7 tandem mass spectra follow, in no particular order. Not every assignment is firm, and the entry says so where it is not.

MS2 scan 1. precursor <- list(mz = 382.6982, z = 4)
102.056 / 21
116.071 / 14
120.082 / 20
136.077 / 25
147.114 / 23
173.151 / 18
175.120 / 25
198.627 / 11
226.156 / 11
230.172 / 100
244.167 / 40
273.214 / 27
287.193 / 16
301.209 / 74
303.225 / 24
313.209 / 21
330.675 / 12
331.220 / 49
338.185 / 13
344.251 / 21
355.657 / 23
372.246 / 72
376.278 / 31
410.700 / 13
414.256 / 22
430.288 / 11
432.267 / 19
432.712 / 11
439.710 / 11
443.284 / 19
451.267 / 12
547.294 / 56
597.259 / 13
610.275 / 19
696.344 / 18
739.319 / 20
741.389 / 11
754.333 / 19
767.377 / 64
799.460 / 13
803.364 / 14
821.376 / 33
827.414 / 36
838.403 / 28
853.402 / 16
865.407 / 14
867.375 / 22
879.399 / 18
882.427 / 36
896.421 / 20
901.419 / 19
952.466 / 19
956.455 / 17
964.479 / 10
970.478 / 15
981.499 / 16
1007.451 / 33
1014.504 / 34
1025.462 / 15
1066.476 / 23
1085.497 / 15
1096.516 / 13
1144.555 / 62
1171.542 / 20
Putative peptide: [+229.1629]-AAAEEAGLPLYR with a calcium ion in place of two protons (+37.947 Da); the site is not settled
Estimated confidence: 90%
Fragment matches:
102.056 / 21 immonium E
116.071 / 14 unknown
120.082 / 20 unknown
136.077 / 25 immonium Y
147.114 / 23 unknown
173.151 / 18 unknown
175.120 / 25 y_1
198.627 / 11 unknown
226.156 / 11 unknown
230.172 / 100 tag ion
244.167 / 40 unknown
273.214 / 27 a_1
287.193 / 16 unknown
301.209 / 74 b_1
303.225 / 24 unknown
313.209 / 21 unknown
330.675 / 12 unknown
331.220 / 49 unknown
338.185 / 13 y_2
344.251 / 21 a_2
355.657 / 23 unknown
372.246 / 72 b_2
376.278 / 31 unknown
410.700 / 13 unknown
414.256 / 22 unknown
430.288 / 11 unknown
432.267 / 19 unknown
432.712 / 11 unknown
439.710 / 11 unknown
443.284 / 19 b_3
451.267 / 12 y_3
547.294 / 56 unknown
597.259 / 13 unknown
610.275 / 19 unknown
696.344 / 18 unknown
739.319 / 20 b_5
741.389 / 11 unknown
754.333 / 19 unknown
767.377 / 64 unknown
799.460 / 13 unknown
803.364 / 14 unknown
821.376 / 33 unknown
827.414 / 36 unknown
838.403 / 28 unknown
853.402 / 16 unknown
865.407 / 14 unknown
867.375 / 22 b_7
879.399 / 18 unknown
882.427 / 36 unknown
896.421 / 20 unknown
901.419 / 19 unknown
952.466 / 19 unknown
956.455 / 17 y_8
964.479 / 10 unknown
970.478 / 15 unknown
981.499 / 16 unknown
1007.451 / 33 unknown
1014.504 / 34 unknown
1025.462 / 15 unknown
1066.476 / 23 unknown
1085.497 / 15 y_9
1096.516 / 13 unknown
1144.555 / 62 unknown
1171.542 / 20 unknown

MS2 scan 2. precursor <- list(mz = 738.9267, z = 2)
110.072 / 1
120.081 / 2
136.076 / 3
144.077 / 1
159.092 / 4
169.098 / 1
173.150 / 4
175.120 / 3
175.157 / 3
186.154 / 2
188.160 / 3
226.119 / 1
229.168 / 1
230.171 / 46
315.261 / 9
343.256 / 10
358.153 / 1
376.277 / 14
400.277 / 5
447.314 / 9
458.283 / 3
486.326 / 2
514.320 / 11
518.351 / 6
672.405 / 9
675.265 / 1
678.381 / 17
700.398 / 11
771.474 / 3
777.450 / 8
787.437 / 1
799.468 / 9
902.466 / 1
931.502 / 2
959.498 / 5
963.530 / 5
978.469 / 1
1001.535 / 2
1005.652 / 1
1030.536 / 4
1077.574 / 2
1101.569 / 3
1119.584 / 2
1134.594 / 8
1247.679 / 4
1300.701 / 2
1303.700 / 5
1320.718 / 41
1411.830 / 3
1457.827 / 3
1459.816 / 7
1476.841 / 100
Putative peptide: [+229.1629]-LGNWVC[+57.0215]AAK[+229.1629]
Estimated confidence: 99%
Fragment matches:
110.072 / 1 unknown
120.081 / 2 unknown
136.076 / 3 unknown
144.077 / 1 unknown
159.092 / 4 immonium W
169.098 / 1 unknown
173.150 / 4 unknown
175.120 / 3 unknown
175.157 / 3 unknown
186.154 / 2 unknown
188.160 / 3 unknown
226.119 / 1 unknown
229.168 / 1 unknown
230.171 / 46 tag ion
315.261 / 9 a_1
343.256 / 10 b_1
358.153 / 1 internal GNW
376.277 / 14 y_1
400.277 / 5 b_2
447.314 / 9 y_2
458.283 / 3 unknown
486.326 / 2 a_3
514.320 / 11 b_3
518.351 / 6 y_3
672.405 / 9 a_4
675.265 / 1 unknown
678.381 / 17 y_4
700.398 / 11 b_4
771.474 / 3 a_5
777.450 / 8 y_5
787.437 / 1 unknown
799.468 / 9 b_5
902.466 / 1 unknown
931.502 / 2 a_6
959.498 / 5 b_6
963.530 / 5 y_6
978.469 / 1 unknown
1001.535 / 2 unknown
1005.652 / 1 unknown
1030.536 / 4 b_7
1077.574 / 2 y_7
1101.569 / 3 b_8
1119.584 / 2 unknown
1134.594 / 8 y_8
1247.679 / 4 unknown
1300.701 / 2 unknown
1303.700 / 5 unknown
1320.718 / 41 unknown
1411.830 / 3 unknown
1457.827 / 3 unknown
1459.816 / 7 unknown
1476.841 / 100 precursor

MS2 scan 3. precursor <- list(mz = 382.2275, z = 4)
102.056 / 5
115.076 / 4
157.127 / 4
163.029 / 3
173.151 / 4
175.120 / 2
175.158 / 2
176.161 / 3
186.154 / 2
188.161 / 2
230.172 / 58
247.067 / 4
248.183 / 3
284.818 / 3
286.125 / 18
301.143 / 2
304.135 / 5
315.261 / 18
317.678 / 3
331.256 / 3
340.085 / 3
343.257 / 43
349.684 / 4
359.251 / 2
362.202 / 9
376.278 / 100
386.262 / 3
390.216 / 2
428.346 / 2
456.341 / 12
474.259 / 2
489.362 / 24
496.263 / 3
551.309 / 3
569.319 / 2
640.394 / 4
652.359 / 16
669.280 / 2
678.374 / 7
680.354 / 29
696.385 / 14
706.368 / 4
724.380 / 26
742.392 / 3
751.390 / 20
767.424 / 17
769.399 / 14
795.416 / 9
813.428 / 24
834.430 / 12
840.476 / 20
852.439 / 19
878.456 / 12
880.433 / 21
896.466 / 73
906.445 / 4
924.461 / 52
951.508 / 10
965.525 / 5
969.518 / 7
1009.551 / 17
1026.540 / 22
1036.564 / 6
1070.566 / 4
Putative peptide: [+229.1629]-LLTEAEILK[+229.1629] with a calcium ion in place of two protons (+37.947 Da) (unlocalised)
Estimated confidence: 90%
Fragment matches:
102.056 / 5 immonium E
115.076 / 4 unknown
157.127 / 4 unknown
163.029 / 3 unknown
173.151 / 4 unknown
175.120 / 2 unknown
175.158 / 2 unknown
176.161 / 3 unknown
186.154 / 2 unknown
188.161 / 2 unknown
230.172 / 58 tag ion
247.067 / 4 unknown
248.183 / 3 unknown
284.818 / 3 unknown
286.125 / 18 unknown
301.143 / 2 unknown
304.135 / 5 unknown
315.261 / 18 a_1
317.678 / 3 unknown
331.256 / 3 unknown
340.085 / 3 internal TE[+37.9469]A
343.257 / 43 b_1
349.684 / 4 unknown
359.251 / 2 y_1-17
362.202 / 9 unknown
376.278 / 100 y_1
386.262 / 3 unknown
390.216 / 2 unknown
428.346 / 2 a_2
456.341 / 12 b_2
474.259 / 2 unknown
489.362 / 24 y_2
496.263 / 3 unknown
551.309 / 3 unknown
569.319 / 2 unknown
640.394 / 4 unknown
652.359 / 16 unknown
669.280 / 2 unknown
678.374 / 7 unknown
680.354 / 29 unknown
696.385 / 14 a_4
706.368 / 4 b_4-18
724.380 / 26 b_4
742.392 / 3 unknown
751.390 / 20 unknown
767.424 / 17 a_5
769.399 / 14 unknown
795.416 / 9 b_5
813.428 / 24 unknown
834.430 / 12 unknown
840.476 / 20 unknown
852.439 / 19 unknown
878.456 / 12 unknown
880.433 / 21 unknown
896.466 / 73 a_6
906.445 / 4 b_6-18
924.461 / 52 b_6
951.508 / 10 y_6-18
965.525 / 5 unknown
969.518 / 7 y_6
1009.551 / 17 unknown
1026.540 / 22 unknown
1036.564 / 6 unknown
1070.566 / 4 y_7

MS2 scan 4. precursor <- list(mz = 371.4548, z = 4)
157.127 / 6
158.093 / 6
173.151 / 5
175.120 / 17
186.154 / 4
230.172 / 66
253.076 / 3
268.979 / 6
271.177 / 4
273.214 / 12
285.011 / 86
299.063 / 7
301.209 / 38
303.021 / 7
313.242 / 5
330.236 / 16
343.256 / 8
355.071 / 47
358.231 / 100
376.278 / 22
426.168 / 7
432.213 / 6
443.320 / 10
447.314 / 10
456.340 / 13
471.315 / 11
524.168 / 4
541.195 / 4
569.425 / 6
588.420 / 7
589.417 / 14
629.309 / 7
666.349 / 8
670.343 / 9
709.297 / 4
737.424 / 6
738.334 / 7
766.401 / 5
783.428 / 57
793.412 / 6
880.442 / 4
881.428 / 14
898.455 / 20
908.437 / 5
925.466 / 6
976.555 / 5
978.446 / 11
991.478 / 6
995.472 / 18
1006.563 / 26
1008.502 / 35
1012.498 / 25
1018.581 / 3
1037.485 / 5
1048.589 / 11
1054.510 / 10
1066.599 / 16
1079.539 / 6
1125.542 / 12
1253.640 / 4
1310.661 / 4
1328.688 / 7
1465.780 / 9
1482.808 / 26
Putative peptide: [+229.1629]-AGLNDLGQAK[+229.1629], carrying a calcium ion in place of two protons (+37.947 Da) at an undetermined site
Estimated confidence: 90%
Fragment matches:
157.127 / 6 unknown
158.093 / 6 unknown
173.151 / 5 unknown
175.120 / 17 unknown
186.154 / 4 unknown
230.172 / 66 tag ion
253.076 / 3 unknown
268.979 / 6 unknown
271.177 / 4 unknown
273.214 / 12 a_1
285.011 / 86 unknown
299.063 / 7 unknown
301.209 / 38 b_1
303.021 / 7 unknown
313.242 / 5 unknown
330.236 / 16 a_2
343.256 / 8 unknown
355.071 / 47 unknown
358.231 / 100 b_2
376.278 / 22 y_1
426.168 / 7 unknown
432.213 / 6 unknown
443.320 / 10 a_3
447.314 / 10 y_2
456.340 / 13 unknown
471.315 / 11 b_3
524.168 / 4 unknown
541.195 / 4 unknown
569.425 / 6 unknown
588.420 / 7 unknown
589.417 / 14 unknown
629.309 / 7 unknown
666.349 / 8 unknown
670.343 / 9 unknown
709.297 / 4 unknown
737.424 / 6 unknown
738.334 / 7 b_5
766.401 / 5 unknown
783.428 / 57 unknown
793.412 / 6 unknown
880.442 / 4 y_6-18
881.428 / 14 y_6-17
898.455 / 20 y_6
908.437 / 5 b_7
925.466 / 6 unknown
976.555 / 5 unknown
978.446 / 11 unknown
991.478 / 6 unknown
995.472 / 18 y_7-17
1006.563 / 26 unknown
1008.502 / 35 unknown
1012.498 / 25 y_7
1018.581 / 3 unknown
1037.485 / 5 unknown
1048.589 / 11 unknown
1054.510 / 10 unknown
1066.599 / 16 unknown
1079.539 / 6 unknown
1125.542 / 12 unknown
1253.640 / 4 unknown
1310.661 / 4 unknown
1328.688 / 7 unknown
1465.780 / 9 unknown
1482.808 / 26 precursor

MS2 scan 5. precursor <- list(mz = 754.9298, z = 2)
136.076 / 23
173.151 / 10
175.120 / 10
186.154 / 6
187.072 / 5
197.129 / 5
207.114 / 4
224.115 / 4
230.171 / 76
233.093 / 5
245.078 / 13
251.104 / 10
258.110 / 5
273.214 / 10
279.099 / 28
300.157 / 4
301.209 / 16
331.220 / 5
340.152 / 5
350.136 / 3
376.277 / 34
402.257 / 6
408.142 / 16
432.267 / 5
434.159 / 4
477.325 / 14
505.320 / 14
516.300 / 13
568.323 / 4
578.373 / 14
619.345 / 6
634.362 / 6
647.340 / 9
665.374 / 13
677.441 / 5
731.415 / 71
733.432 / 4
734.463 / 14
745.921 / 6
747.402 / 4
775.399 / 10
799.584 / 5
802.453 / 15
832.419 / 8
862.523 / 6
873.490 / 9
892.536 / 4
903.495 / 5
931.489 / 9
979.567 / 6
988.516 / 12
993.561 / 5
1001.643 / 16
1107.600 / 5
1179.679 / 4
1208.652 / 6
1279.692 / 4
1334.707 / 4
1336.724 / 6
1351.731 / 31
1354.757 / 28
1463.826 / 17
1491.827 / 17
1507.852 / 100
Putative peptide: [+229.1629]-ATNMQGVTTK[+229.1629]
Estimated confidence: 99%
Fragment matches:
136.076 / 23 unknown
173.151 / 10 unknown
175.120 / 10 unknown
186.154 / 6 unknown
187.072 / 5 unknown
197.129 / 5 unknown
207.114 / 4 unknown
224.115 / 4 unknown
230.171 / 76 tag ion
233.093 / 5 unknown
245.078 / 13 unknown
251.104 / 10 unknown
258.110 / 5 unknown
273.214 / 10 a_1
279.099 / 28 unknown
300.157 / 4 unknown
301.209 / 16 b_1
331.220 / 5 unknown
340.152 / 5 unknown
350.136 / 3 unknown
376.277 / 34 y_1
402.257 / 6 b_2
408.142 / 16 unknown
432.267 / 5 unknown
434.159 / 4 unknown
477.325 / 14 y_2
505.320 / 14 unknown
516.300 / 13 b_3
568.323 / 4 unknown
578.373 / 14 y_3
619.345 / 6 a_4
634.362 / 6 unknown
647.340 / 9 b_4
665.374 / 13 unknown
677.441 / 5 y_4
731.415 / 71 unknown
733.432 / 4 unknown
734.463 / 14 y_5
745.921 / 6 precursor-18^2
747.402 / 4 a_5
775.399 / 10 b_5
799.584 / 5 unknown
802.453 / 15 unknown
832.419 / 8 b_6
862.523 / 6 y_6
873.490 / 9 unknown
892.536 / 4 unknown
903.495 / 5 a_7
931.489 / 9 b_7
979.567 / 6 unknown
988.516 / 12 unknown
993.561 / 5 y_7
1001.643 / 16 unknown
1107.600 / 5 y_8
1179.679 / 4 unknown
1208.652 / 6 y_9
1279.692 / 4 unknown
1334.707 / 4 unknown
1336.724 / 6 unknown
1351.731 / 31 unknown
1354.757 / 28 unknown
1463.826 / 17 unknown
1491.827 / 17 unknown
1507.852 / 100 unknown

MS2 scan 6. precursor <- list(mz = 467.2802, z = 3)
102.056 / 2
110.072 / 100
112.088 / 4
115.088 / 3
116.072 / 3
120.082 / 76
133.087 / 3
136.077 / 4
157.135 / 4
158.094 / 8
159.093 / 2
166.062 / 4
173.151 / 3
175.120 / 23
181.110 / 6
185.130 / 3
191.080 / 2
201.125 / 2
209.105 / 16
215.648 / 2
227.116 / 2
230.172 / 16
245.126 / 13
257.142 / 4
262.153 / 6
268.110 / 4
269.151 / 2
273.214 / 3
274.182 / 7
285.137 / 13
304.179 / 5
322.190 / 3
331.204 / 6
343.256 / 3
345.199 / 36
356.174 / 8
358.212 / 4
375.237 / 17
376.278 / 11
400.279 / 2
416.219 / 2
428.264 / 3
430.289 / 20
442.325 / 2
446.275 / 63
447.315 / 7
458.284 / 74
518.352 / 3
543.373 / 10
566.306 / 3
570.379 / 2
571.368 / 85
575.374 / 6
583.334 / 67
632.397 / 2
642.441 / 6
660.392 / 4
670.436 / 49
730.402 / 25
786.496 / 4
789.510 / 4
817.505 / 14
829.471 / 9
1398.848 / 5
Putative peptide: [+229.1629]-DIIVFHALSR
Estimated confidence: 99%
Fragment matches:
102.056 / 2 unknown
110.072 / 100 immonium H
112.088 / 4 immonium R-17
115.088 / 3 unknown
116.072 / 3 unknown
120.082 / 76 immonium F
133.087 / 3 unknown
136.077 / 4 unknown
157.135 / 4 internal AL-28
158.094 / 8 y_1-17
159.093 / 2 unknown
166.062 / 4 unknown
173.151 / 3 unknown
175.120 / 23 y_1
181.110 / 6 internal HA-28
185.130 / 3 internal AL
191.080 / 2 unknown
201.125 / 2 internal LS
209.105 / 16 internal HA
215.648 / 2 unknown
227.116 / 2 unknown
230.172 / 16 tag ion
245.126 / 13 y_2-17
257.142 / 4 internal FH-28
262.153 / 6 y_2
268.110 / 4 unknown
269.151 / 2 unknown
273.214 / 3 unknown
274.182 / 7 unknown
285.137 / 13 internal FH
304.179 / 5 unknown
322.190 / 3 internal HAL
331.204 / 6 unknown
343.256 / 3 unknown
345.199 / 36 b_1
356.174 / 8 internal FHA
358.212 / 4 y_3-17
375.237 / 17 y_3
376.278 / 11 unknown
400.279 / 2 unknown
416.219 / 2 unknown
428.264 / 3 y_4-18
430.289 / 20 a_2
442.325 / 2 unknown
446.275 / 63 y_4
447.315 / 7 unknown
458.284 / 74 b_2
518.352 / 3 unknown
543.373 / 10 a_3
566.306 / 3 y_5-17
570.379 / 2 unknown
571.368 / 85 b_3
575.374 / 6 unknown
583.334 / 67 y_5
632.397 / 2 unknown
642.441 / 6 a_4
660.392 / 4 unknown
670.436 / 49 b_4
730.402 / 25 y_6
786.496 / 4 unknown
789.510 / 4 a_5
817.505 / 14 b_5
829.471 / 9 y_7
1398.848 / 5 unknown

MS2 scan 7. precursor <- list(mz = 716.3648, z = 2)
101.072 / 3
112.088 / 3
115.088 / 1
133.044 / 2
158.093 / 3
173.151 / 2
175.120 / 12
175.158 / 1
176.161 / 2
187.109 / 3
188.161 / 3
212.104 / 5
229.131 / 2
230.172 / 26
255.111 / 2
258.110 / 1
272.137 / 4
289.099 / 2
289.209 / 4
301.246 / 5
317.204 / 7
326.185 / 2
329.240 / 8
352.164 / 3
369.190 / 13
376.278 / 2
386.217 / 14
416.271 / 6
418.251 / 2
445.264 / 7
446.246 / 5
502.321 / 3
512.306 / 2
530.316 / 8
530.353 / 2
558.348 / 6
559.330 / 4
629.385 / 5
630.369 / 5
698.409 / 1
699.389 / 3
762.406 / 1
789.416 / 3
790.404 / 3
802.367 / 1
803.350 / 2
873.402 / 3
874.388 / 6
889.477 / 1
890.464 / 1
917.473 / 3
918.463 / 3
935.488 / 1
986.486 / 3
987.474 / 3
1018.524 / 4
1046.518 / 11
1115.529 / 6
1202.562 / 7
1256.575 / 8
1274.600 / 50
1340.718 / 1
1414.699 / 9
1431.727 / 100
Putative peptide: [+229.1629]-SQIAC[+57.0215]QQ[+0.9840]PNR
Estimated confidence: 65%
Could also be: [+229.1629]-SQIAC[+57.0215]Q[+0.9840]QPNR - 35%
Same sequence; the site is what is uncertain.
Fragment matches, assuming the first:
101.072 / 3 immonium Q
112.088 / 3 immonium R-17
115.088 / 1 unknown
133.044 / 2 immonium C(cam)
158.093 / 3 y_1-17
173.151 / 2 unknown
175.120 / 12 y_1
175.158 / 1 unknown
176.161 / 2 unknown
187.109 / 3 unknown
188.161 / 3 unknown
212.104 / 5 unknown
229.131 / 2 unknown
230.172 / 26 tag ion
255.111 / 2 unknown
258.110 / 1 unknown
272.137 / 4 y_2-17
289.099 / 2 unknown
289.209 / 4 a_1
301.246 / 5 unknown
317.204 / 7 b_1
326.185 / 2 unknown
329.240 / 8 unknown
352.164 / 3 unknown
369.190 / 13 y_3-17
376.278 / 2 unknown
386.217 / 14 y_3
416.271 / 6 unknown
418.251 / 2 unknown
445.264 / 7 b_2
446.246 / 5 unknown
502.321 / 3 unknown
512.306 / 2 unknown
530.316 / 8 unknown
530.353 / 2 a_3
558.348 / 6 b_3
559.330 / 4 unknown
629.385 / 5 b_4
630.369 / 5 unknown
698.409 / 1 unknown
699.389 / 3 unknown
762.406 / 1 unknown
789.416 / 3 b_5
790.404 / 3 unknown
802.367 / 1 unknown
803.350 / 2 y_6
873.402 / 3 unknown
874.388 / 6 y_7
889.477 / 1 a_6
890.464 / 1 unknown
917.473 / 3 b_6
918.463 / 3 unknown
935.488 / 1 unknown
986.486 / 3 unknown
987.474 / 3 y_8
1018.524 / 4 a_7
1046.518 / 11 b_7
1115.529 / 6 y_9
1202.562 / 7 unknown
1256.575 / 8 unknown
1274.600 / 50 unknown
1340.718 / 1 unknown
1414.699 / 9 unknown
1431.727 / 100 precursor

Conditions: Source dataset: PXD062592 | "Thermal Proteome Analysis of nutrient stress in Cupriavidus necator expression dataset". This sample is of Cupriavidus necator H16 origin. The protease used was trypsin. MS/MS acquired on Q Exactive. Fragments with a clear isotope pattern were recalculated as singly charged ions.